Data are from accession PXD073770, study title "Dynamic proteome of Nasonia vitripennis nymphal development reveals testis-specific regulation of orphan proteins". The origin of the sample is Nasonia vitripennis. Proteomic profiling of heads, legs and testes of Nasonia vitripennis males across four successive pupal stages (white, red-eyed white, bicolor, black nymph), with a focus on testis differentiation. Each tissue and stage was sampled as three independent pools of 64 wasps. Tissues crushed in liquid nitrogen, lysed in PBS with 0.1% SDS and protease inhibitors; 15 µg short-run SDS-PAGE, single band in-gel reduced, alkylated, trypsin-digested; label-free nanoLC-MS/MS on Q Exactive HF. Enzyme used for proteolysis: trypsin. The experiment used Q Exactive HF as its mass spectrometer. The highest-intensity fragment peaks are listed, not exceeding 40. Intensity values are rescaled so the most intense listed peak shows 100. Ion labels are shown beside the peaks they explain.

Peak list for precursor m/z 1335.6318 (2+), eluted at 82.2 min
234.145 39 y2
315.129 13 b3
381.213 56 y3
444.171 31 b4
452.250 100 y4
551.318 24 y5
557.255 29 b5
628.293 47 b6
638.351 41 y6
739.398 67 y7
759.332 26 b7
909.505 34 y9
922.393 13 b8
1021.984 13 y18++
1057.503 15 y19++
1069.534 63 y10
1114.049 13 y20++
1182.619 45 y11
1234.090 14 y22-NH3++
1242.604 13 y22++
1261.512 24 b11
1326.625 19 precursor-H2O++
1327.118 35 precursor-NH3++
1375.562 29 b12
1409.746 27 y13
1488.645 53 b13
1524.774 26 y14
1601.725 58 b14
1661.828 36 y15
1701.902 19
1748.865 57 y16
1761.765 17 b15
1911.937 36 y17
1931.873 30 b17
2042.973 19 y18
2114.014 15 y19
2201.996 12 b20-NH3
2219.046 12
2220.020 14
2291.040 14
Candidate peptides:
1) ADQELAMYSHDNIIC(cam)GITSVAFSK (prob. 99%)
PTMs: carbamidomethylation on C15 | Calculated monoisotopic mass: 2669.2465 Da | Precursor error: +0.9 ppm | Intensity explained: 95% | Cleavages seen: 20 of 23 | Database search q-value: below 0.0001 | Order not shown by the fragments: A1-D2, G16-I17, S23-K24